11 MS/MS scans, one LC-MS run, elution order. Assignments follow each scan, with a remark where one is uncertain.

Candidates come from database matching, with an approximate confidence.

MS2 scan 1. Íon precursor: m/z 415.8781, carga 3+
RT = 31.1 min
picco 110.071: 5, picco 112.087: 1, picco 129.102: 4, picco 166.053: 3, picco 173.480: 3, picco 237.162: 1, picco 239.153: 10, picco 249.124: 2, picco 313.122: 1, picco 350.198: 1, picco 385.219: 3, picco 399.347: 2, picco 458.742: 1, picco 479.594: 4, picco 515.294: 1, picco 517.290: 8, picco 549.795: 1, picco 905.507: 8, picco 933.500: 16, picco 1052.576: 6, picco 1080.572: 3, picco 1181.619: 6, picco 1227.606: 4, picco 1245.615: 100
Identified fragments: 166.053 y1 +M(ox), 313.122 y2 +F, 385.219 b3 +RLD, 350.198 b6++ +SAR, 933.500 b8 +PH, 1080.572 b9 +F, 249.124 y2-CH4SO, 458.742 b8-NH3++, 905.507 a8, 1052.576 a9, 1245.615 prec, 110.071 Imm-H, 112.087 Imm-R-NH3
Ranking:
- RLDSARPHFM(ox) [fairly high]

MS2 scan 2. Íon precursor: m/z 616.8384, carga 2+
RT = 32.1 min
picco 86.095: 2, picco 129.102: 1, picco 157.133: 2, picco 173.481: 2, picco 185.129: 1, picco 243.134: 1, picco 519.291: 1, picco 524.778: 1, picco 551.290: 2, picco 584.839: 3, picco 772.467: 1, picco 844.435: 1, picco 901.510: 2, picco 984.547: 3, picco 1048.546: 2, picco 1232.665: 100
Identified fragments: 772.467 y6, 901.510 y7 +E, 1048.546 y8 +M(ox), 524.778 y8++, 185.129 b2 +AL, 844.435 b7, 551.290 b9++ +KE, 243.134 y2-H2O, 984.547 y8-CH4SO, 157.133 a2, 584.839 prec-CH4SO++, 1232.665 prec, 86.095 Imm-L/I
Ranking:
- ALM(ox)EQRVKEL [fairly high]

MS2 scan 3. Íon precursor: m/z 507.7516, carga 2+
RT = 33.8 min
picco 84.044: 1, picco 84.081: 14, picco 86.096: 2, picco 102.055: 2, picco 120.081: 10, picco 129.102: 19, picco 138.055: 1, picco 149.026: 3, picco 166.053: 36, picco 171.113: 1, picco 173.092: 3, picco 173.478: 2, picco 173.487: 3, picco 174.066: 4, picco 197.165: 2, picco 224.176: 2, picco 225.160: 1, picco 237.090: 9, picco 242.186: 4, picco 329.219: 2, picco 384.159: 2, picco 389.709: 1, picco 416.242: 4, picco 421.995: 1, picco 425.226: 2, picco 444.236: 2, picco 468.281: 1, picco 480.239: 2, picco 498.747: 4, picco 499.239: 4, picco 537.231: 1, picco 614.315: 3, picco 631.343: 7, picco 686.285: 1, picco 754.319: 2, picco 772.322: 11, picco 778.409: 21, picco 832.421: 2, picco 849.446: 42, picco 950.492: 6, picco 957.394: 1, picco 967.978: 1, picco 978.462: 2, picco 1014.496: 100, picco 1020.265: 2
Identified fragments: 166.053 y1 +M(ox), 237.090 y2 +A, 384.159 y3 +F, 686.285 y6 +STN, 242.186 b2 +KL, 329.219 b3 +S, 631.343 b6 +STN, 778.409 b7 +F, 389.709 b7++, 849.446 b8 +A, 425.226 b8++, 102.055 y1-CH4SO, 173.092 y2-CH4SO, 224.176 b2-H2O, 225.160 b2-NH3, 614.315 b6-NH3, 832.421 b8-NH3, 498.747 prec-H2O++, 499.239 prec-NH3++, 1014.496 prec, 84.081 Imm-K-NH3, 86.096 Imm-L/I, 120.081 Imm-F
Ranking:
- KLSSTNFAM(ox) [high]

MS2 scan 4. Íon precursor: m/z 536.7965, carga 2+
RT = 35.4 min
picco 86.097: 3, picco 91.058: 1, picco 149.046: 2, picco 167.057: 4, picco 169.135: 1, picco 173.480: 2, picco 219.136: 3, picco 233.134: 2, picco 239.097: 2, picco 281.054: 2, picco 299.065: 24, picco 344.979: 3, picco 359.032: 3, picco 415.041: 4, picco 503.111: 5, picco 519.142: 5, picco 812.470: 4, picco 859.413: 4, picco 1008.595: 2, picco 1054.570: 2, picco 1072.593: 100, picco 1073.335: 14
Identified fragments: 812.470 y7, 233.134 a2, 86.097 Imm-L/I
Ranking:
- M(ox)LHSKLSQL [low]

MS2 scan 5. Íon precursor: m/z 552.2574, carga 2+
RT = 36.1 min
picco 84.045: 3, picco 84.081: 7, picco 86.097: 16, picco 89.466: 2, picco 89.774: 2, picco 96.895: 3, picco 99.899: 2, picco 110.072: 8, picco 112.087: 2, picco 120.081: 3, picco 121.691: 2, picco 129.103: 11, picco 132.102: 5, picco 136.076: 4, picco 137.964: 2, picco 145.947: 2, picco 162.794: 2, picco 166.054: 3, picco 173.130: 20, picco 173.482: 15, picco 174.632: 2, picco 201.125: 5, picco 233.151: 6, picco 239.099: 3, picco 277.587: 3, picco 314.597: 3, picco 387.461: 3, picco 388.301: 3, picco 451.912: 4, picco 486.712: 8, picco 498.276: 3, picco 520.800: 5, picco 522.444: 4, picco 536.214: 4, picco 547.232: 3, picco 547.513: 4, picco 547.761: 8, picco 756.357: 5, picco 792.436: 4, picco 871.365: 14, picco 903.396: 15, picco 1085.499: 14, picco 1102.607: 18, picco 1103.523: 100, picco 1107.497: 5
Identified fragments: 132.102 y1 +L, 233.151 y2 +T, 498.276 y5 +HGA, 756.357 y7 +EE, 903.396 y8 +M(ox), 201.125 b2 +SL, 871.365 b8, 486.712 b9++ +T, 173.130 a2, 84.045 Imm-E-H2O, 86.097 Imm-L/I, 110.072 Imm-H
Ranking:
- SLM(ox)EEHGATL [high]

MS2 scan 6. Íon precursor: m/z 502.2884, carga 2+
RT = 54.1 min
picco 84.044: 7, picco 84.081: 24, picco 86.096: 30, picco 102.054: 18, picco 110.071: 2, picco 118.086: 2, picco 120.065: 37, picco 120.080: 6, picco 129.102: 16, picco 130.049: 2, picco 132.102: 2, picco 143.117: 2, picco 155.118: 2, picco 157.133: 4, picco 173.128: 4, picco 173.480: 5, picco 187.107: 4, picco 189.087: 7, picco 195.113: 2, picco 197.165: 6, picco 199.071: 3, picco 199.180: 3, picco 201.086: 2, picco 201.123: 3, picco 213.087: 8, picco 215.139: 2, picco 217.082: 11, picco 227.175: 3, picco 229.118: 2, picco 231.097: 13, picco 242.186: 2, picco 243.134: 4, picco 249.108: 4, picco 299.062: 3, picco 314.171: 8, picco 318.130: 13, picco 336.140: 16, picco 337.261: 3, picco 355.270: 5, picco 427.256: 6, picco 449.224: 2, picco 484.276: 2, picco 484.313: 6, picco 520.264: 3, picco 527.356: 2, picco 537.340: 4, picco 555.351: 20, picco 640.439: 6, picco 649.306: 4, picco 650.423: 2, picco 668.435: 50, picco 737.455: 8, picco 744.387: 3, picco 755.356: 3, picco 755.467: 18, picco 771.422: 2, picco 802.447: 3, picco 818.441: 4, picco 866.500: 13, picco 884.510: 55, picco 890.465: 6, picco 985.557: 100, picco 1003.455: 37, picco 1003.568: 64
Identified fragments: 120.065 y1 +T, 249.108 y2 +E, 336.140 y3 +S, 449.224 y4 +I, 520.264 y5 +A, 649.306 y6 +E, 242.186 b2 +KL, 355.270 b3 +L, 484.313 b4 +E, 555.351 b5 +A, 668.435 b6 +I, 755.467 b7 +S, 884.510 b8 +E, 102.054 y1-H2O, 231.097 y2-H2O, 318.130 y3-H2O, 337.261 b3-H2O, 537.340 b5-H2O, 650.423 b6-H2O, 737.455 b7-H2O, 866.500 b8-H2O, 527.356 a5, 640.439 a6, 1003.568 prec, 173.128 internal IS-CO, 189.087 internal SE-CO, 199.071 internal SE-H2O, 199.180 internal LL-CO, 201.086 internal EA, 201.123 internal IS, 215.139 internal LE-CO, 217.082 internal SE, 227.175 internal LL, 243.134 internal LE, 314.171 internal LEA, 427.256 internal LLEA, 84.044 Imm-E-H2O, 84.081 Imm-K-NH3, 86.096 Imm-L/I
Ranking:
- KLLEAISET [high]

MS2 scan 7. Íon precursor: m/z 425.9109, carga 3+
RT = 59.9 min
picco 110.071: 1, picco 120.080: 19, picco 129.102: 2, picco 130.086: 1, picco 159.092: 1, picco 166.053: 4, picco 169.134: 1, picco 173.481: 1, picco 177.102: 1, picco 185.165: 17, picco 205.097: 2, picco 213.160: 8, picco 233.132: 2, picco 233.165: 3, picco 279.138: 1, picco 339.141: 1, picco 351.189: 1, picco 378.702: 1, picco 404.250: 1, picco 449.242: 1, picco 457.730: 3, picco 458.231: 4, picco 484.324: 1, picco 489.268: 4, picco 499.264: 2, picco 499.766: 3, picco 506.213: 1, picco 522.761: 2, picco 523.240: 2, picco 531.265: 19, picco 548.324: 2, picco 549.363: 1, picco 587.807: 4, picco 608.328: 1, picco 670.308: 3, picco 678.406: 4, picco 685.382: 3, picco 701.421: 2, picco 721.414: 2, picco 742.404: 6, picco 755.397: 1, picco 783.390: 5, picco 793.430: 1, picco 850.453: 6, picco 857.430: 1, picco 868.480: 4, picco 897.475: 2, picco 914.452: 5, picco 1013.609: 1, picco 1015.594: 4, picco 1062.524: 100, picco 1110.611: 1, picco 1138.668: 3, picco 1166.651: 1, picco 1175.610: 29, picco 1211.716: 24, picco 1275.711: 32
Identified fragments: 489.268 y4, 701.421 y6 +LV, 1015.594 y8 +WK, 129.102 y1-H2O, 130.086 y1-NH3, 233.132 a2, 1275.711 prec, 159.092 Imm-W
Ranking:
- M(ox)LWKLVENVK [fairly high]
Apparently also in the isolation window: VLFGDGHRLIM(ox)/3 at m/z 425.23, with 166.053 y1, 213.160 b2, 279.138 y2, 548.324 y4, 685.382 y5, 742.404 y6, 857.430 y7, 914.452 y8

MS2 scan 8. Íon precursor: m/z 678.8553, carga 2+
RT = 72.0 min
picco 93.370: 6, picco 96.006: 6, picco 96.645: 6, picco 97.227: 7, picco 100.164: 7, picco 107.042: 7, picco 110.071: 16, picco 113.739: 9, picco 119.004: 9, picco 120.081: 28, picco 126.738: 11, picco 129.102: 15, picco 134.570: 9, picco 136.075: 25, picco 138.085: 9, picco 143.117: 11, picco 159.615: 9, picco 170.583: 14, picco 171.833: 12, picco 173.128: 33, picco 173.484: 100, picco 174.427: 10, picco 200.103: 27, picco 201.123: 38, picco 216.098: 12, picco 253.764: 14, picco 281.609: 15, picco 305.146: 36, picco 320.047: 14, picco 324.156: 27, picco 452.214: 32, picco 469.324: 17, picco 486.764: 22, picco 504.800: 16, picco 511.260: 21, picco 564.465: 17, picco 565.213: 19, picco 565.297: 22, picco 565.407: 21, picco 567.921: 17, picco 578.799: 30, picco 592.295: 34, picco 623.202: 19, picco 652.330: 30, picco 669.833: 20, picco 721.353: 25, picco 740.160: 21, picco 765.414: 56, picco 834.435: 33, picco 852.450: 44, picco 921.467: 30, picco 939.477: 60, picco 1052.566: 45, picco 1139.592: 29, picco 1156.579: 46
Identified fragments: 305.146 y3 +SQA, 592.295 y6 +SSL, 1156.579 y11, 201.123 b2 +SL, 652.330 b6, 765.414 b7 +L, 852.450 b8 +S, 939.477 b9 +S, 1052.566 b10 +L, 1139.592 b11 +S, 200.103 y2-H2O, 834.435 b8-H2O, 921.467 b9-H2O, 173.128 a2, 216.098 internal SQ, 324.156 internal PPE, 452.214 internal PPEQ, 565.297 internal PPEQL
Ranking:
- SLPPEQLSSLSQA [high]

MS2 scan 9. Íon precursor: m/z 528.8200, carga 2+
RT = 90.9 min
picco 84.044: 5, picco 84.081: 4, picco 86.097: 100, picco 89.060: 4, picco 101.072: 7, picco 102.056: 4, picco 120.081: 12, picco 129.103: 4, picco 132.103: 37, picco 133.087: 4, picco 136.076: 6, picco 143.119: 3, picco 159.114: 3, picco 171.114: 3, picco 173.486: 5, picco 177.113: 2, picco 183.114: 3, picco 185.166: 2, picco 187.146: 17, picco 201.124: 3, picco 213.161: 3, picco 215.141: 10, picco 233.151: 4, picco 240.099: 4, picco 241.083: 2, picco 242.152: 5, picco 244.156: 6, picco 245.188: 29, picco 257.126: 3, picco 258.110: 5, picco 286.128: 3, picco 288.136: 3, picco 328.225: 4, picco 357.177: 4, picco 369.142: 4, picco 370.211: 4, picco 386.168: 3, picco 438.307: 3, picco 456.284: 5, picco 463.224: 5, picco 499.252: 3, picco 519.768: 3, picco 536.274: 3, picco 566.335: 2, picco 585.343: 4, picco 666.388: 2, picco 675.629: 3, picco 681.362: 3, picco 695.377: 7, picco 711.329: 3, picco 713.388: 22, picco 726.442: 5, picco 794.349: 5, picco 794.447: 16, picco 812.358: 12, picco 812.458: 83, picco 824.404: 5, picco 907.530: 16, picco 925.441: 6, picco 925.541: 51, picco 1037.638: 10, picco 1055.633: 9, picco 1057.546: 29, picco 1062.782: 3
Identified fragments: 132.103 y1 +L, 245.188 y2 +L, 215.141 b2 +TI, 328.225 b3 +L, 456.284 b4 +Q, 713.388 b6 +QE, 812.458 b7 +V, 925.541 b8 +L, 566.335 b5-H2O, 695.377 b6-H2O, 794.447 b7-H2O, 907.530 b8-H2O, 187.146 a2, 185.166 internal VL-CO, 213.161 internal VL, 240.099 internal QE-H2O, 242.152 internal LQ, 257.126 internal QQ, 258.110 internal QE, 357.177 internal QEV, 370.211 internal LQQ, 386.168 internal QQE, 499.252 internal LQQE, 84.044 Imm-E-H2O, 86.097 Imm-L/I, 101.072 Imm-Q, 102.056 Imm-E
Ranking:
- TILQQEVLL [high]

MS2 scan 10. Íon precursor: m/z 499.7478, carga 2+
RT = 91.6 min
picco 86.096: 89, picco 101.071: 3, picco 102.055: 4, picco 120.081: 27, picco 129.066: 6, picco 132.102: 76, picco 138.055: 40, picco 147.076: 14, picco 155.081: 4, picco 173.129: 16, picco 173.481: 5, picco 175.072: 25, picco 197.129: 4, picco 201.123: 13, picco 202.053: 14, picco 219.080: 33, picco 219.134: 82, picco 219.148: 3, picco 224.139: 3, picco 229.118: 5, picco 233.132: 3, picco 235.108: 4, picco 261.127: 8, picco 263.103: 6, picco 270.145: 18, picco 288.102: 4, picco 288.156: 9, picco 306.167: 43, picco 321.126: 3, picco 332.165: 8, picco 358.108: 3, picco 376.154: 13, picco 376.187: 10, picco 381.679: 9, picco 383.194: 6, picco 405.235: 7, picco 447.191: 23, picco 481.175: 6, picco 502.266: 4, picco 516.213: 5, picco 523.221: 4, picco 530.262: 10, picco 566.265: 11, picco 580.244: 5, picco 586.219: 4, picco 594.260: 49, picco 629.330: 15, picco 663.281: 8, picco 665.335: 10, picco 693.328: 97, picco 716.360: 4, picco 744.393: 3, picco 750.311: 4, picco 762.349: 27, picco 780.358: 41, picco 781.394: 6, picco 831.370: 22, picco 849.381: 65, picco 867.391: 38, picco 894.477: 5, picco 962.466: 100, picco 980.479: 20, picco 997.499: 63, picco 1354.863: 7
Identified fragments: 132.102 y1 +L, 219.134 y2 +S, 306.167 y3 +S, 405.235 y4 +V, 219.080 b2 +AM(ox), 332.165 b3 +L, 447.191 b4 +D, 594.260 b5 +F, 693.328 b6 +V, 780.358 b7 +S, 867.391 b8 +S, 201.123 y2-H2O, 288.156 y3-H2O, 155.081 b2-CH4SO, 383.194 b4-CH4SO, 530.262 b5-CH4SO, 629.330 b6-CH4SO, 716.360 b7-CH4SO, 762.349 b7-H2O, 849.381 b8-H2O, 566.265 a5, 665.335 a6, 147.076 internal SS-CO, 175.072 internal SS, 229.118 internal LD, 233.132 internal M(ox)L-CO, 235.108 internal DF-CO, 261.127 internal M(ox)L, 263.103 internal DF, 376.154 internal M(ox)LD, 376.187 internal LDF, 523.221 internal M(ox)LDF, 86.096 Imm-L/I, 120.081 Imm-F
Ranking:
- AM(ox)LDFVSSL [high]

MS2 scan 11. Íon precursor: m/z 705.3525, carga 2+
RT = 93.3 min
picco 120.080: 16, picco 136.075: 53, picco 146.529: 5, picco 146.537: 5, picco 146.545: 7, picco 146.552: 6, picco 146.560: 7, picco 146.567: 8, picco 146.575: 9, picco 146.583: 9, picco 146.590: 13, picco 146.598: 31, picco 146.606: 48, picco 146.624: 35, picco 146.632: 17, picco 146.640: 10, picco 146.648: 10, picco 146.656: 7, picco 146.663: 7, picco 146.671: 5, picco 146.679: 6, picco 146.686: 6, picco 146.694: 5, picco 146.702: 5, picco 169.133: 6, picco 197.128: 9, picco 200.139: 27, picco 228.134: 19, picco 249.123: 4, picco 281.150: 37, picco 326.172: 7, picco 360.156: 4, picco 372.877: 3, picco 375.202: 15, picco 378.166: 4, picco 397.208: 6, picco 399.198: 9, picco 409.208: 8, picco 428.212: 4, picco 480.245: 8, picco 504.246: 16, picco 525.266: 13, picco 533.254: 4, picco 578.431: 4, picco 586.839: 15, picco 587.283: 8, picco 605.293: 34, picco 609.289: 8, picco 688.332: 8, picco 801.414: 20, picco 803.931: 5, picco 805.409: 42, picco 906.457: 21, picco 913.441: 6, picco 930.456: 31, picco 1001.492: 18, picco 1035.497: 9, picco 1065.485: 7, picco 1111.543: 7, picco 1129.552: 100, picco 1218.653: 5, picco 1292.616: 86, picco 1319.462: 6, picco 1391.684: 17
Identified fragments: 281.150 y2 +YV, 409.208 y3 +Q, 480.245 y4 +A, 609.289 y5 +E, 805.409 y7 +PV, 906.457 y8 +T, 1035.497 y9 +E, 228.134 b2 +NL, 375.202 b3 +F, 504.246 b4 +E, 605.293 b5 +T, 801.414 b7 +PV, 930.456 b8 +E, 1001.492 b9 +A, 1129.552 b10 +Q, 1292.616 b11 +Y, 587.283 b5-H2O, 1111.543 b10-H2O, 200.139 a2, 169.133 internal PV-CO, 197.128 internal PV, 326.172 internal PVE, 360.156 internal FET-H2O, 378.166 internal FET, 397.208 internal PVEA, 428.212 internal VEAQ, 525.266 internal PVEAQ, 688.332 internal PVEAQY, 120.080 Imm-F, 136.075 Imm-Y
Ranking:
- NLFETPVEAQYV [high]

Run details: Taxonomy: Homo sapiens. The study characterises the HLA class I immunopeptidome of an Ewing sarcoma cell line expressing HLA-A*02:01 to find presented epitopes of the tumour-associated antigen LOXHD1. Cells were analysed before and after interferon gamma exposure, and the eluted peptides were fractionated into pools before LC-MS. Sample details: run type: fraction series; strain: SK-N-MC expressing HLA-A*02:01; material: cells; health: Ewing sarcoma; treatment: untreated; extract: HLA class I peptides (bb7.2 immunoprecipitation); fraction: 8. No enzymatic digestion preceded the measurement of these peptides. Spectra were acquired on Orbitrap Fusion.